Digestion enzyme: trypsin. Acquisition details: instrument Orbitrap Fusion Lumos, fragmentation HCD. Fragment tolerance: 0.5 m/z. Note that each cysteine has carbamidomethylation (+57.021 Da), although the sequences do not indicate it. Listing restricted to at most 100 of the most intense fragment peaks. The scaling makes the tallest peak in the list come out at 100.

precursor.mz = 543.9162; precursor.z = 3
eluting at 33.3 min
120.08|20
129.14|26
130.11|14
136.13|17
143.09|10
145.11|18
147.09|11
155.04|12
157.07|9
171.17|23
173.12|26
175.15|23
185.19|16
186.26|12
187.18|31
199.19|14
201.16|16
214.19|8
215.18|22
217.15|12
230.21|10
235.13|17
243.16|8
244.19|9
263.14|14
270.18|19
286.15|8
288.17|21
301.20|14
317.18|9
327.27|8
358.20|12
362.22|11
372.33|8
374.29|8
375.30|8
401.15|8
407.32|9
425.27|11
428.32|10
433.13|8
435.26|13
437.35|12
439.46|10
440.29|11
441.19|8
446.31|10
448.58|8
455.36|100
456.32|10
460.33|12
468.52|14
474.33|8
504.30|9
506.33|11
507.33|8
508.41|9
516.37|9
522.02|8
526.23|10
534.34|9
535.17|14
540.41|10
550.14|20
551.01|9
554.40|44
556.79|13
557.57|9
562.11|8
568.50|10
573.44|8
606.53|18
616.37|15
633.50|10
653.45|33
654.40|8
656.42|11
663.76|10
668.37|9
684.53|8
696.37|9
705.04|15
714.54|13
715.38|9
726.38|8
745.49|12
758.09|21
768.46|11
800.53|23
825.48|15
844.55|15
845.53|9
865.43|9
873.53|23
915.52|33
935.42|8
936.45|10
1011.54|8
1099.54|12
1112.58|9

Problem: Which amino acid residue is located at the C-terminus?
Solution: That is arginine (R).

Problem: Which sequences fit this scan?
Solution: DSTDVTDQDIDHLR
Probability correct: 99%
Alternatives: -

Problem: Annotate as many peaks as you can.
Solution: y1 = 175.15 | y2 = 288.17 | y3 = 425.27 | y4 = 540.41 | y5 = 653.45 | y5++ = 327.27 | y6 = 768.46 | y8 = 1011.54 | y8++ = 506.33 | y9 = 1112.58 | y9++ = 556.79 | y10++ = 606.53 | y12++ = 714.54 | y13++ = 758.09 | y3-H2O = 407.32 | b3-H2O = 286.15 | b4-H2O = 401.15 | y5 isotope = 654.40

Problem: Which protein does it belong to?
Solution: LIM zinc-binding domain-containing protein (A0A913Y972), residues 12 to 25; it is shared, with other genes numbering 1.

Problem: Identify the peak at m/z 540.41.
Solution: You are looking at y4 at m/z 540.41, which corresponds to the last 4 residues (DHLR), charge 1+.

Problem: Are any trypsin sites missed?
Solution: Zero missed sites.

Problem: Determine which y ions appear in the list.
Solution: y1, y2, y3, y4, y5, y6, y8, y9, y10, y12 and y13.